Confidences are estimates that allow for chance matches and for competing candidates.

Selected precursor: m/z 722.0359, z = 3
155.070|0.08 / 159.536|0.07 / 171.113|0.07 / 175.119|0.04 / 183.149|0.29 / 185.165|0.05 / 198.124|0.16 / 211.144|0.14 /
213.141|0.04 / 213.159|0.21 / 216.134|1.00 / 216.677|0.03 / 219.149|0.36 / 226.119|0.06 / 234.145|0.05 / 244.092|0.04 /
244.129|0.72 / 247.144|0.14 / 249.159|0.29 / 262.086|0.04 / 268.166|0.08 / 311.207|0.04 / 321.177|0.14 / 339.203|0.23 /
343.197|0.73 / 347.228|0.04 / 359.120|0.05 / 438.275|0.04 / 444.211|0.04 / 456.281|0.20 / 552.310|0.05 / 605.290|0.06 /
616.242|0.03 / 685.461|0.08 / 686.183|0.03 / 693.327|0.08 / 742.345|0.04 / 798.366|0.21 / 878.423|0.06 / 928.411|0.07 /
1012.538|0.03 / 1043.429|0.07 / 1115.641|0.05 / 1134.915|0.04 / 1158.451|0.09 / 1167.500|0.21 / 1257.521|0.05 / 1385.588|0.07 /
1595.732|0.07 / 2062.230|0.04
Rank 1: (+57.02)-SVVLIPLGAVDDGEHSQNEK
Estimated confidence: 75%
Close rivals: none in contention
Neutral mass: 2163.086 Da
Annotated peaks: 171.113 int(LG) | 183.149 int(IP-CO) | 185.165 int(VL-CO) | 211.144 int(IP) | 213.159 int(VL) | 216.134 a2 | 226.119 b2-H2O | 244.092 int(NE) | 244.129 b2 | 268.166 int(PLG) | 339.203 int(PLGA) | 343.197 b3 | 438.275 b4-H2O | 456.281 b4 | 605.290 y5 | 742.345 y6 | 798.366 y15^2 | 928.411 y8 | 1043.429 y9 | 1158.451 y10 | 1257.521 y11 | 1385.588 y13 | 1595.732 y15

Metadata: The material is from Homo sapiens. The sample was digested using trypsin. The mass spectrometer used for acquisition was Q Exactive. Multiply charged fragments may be listed at their singly charged m/z, since the data were charge-deconvoluted.